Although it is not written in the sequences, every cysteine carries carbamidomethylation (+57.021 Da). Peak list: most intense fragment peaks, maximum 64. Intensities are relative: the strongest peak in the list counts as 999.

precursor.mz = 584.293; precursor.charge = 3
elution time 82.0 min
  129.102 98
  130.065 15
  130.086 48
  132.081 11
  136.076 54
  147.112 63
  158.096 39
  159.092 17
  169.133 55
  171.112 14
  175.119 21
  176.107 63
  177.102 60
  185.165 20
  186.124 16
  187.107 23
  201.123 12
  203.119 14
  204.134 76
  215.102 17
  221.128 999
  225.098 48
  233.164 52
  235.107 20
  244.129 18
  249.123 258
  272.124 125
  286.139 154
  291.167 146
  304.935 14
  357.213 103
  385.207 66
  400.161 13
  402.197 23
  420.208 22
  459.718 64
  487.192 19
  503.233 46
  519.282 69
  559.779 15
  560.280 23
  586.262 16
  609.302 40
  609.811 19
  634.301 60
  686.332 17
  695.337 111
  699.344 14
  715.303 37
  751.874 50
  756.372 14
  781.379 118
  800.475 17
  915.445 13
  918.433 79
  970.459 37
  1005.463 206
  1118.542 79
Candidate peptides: {"TFIGDVISHFDVESGK": "99%"}
Mods: none
Formula: C79H119N19O26
Cleavages seen: 13 of 15
Protein's organism: Dreissena polymorpha
Measured neutral mass: 1749.857 Da
Order not shown by the fragments: T1-F2, G4-D5
Peak labels: 129.10: y1-H2O, 130.09: y1-NH3, 147.11: y1, 171.11: int IG, 186.12: y2-H2O, 187.11: y2-NH3, 201.12: int IS, 204.13: y2, 215.10: int DV, 221.13: a2, 225.10: int SH, 249.12: b2, 272.12: int GDV, 286.14: int IGD, 291.17: y3, 385.21: int IGDV, 400.16: int HFD, 402.20: y4-H2O, 420.21: y4, 459.72: y8^2+, 487.19: int SHFD, 503.23: y9^2+, 519.28: y5, 559.78: y10^2+, 609.30: y11^2+, 634.30: y6, 686.33: y13-H2O^2+, 695.34: y13^2+, 751.87: y14^2+, 781.38: y7, 918.43: y8, 1005.46: y9, 1118.54: y10

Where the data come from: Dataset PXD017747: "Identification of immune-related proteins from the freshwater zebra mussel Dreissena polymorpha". The sample was prepared from Dreissena polymorpha. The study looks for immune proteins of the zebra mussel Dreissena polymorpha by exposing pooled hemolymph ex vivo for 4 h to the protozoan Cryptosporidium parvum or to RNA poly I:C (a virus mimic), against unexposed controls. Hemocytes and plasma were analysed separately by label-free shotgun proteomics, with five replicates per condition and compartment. Digestion: trypsin. Data acquired on Q Exactive HF.